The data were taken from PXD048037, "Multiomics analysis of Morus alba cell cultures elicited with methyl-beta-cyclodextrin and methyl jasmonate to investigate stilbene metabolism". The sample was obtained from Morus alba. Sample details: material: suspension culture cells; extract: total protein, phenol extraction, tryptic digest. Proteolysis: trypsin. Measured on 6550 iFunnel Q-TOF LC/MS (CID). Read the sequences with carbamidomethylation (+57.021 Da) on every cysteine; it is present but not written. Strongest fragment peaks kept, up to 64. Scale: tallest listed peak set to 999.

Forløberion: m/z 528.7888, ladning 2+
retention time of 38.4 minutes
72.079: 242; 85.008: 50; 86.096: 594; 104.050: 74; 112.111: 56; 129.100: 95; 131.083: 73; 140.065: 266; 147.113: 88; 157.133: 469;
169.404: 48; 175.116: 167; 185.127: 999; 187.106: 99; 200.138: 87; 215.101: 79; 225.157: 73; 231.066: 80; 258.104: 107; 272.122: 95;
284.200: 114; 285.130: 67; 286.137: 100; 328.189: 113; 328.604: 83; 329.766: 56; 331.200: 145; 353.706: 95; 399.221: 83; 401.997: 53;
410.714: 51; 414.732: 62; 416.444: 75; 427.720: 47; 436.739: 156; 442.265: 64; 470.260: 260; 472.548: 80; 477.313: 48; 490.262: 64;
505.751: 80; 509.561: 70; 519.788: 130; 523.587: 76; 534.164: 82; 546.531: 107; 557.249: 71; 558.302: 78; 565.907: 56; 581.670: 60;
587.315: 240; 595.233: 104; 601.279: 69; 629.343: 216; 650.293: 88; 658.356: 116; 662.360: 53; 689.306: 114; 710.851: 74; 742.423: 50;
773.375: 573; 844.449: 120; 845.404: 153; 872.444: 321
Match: ALVDAPDTVR
Reliability: firm, 99%
Mods: none
Formula: C45H77N13O16
Theoretical neutral mass: 1055.5611 Da
Precursor mass error: +1.8 ppm
Matched intensity: 56%
Backbone bonds with an ion: 6 of 9
Residues the ladder does not order: A1-L2, D7-V9
What each peak is: 175.116 -> y1; 490.262 -> y4; 587.315 -> y5; 658.356 -> y6; 773.375 -> y7; 872.444 -> y8; 185.127 -> b2; 284.200 -> b3; 399.221 -> b4; 470.260 -> b5; 427.720 -> y8-H2O²⁺; 157.133 -> a2; 442.265 -> a5; 519.788 -> parent-H2O²⁺; 187.106 -> int. VD-CO; 215.101 -> int. VD; 286.137 -> int. VDA; 328.189 -> int. LVD; 72.079 -> imm(V); 86.096 -> imm(L/I)